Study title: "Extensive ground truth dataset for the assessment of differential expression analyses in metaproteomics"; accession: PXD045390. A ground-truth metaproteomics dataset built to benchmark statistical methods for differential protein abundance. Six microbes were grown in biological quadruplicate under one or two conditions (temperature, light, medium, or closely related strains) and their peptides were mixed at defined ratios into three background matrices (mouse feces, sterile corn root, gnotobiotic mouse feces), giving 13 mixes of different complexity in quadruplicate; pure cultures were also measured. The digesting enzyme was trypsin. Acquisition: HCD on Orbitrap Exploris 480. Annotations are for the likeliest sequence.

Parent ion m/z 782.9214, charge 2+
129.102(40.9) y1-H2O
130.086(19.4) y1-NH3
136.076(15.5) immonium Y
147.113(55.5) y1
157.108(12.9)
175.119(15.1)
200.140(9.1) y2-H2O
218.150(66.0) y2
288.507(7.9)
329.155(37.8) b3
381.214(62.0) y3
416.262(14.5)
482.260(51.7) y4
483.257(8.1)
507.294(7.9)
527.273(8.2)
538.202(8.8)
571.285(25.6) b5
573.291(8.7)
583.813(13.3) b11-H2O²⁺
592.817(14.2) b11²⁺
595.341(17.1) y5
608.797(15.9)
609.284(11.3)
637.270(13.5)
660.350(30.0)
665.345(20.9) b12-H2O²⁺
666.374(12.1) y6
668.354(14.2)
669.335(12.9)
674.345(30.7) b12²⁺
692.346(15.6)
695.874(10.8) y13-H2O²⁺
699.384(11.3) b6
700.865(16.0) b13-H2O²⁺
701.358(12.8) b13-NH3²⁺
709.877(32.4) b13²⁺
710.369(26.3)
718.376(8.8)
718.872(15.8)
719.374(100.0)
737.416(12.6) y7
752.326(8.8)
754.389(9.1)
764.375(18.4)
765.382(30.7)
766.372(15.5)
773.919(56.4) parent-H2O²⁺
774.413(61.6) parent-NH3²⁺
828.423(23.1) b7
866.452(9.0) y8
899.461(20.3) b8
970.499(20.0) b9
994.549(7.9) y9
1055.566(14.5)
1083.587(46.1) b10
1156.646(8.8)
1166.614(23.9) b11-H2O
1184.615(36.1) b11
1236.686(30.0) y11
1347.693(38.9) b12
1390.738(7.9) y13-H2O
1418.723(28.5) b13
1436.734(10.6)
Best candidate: RGDLEKEAALTYAK - 99%
PTMs: none; Chemical formula: C68H113N19O23; Monoisotopic mass: 1563.8257 Da; Precursor error: +1.6 ppm; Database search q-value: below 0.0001; Neutral mass: 1563.828 Da; Order not fixed by the main ion series: R1-D3, L4-E5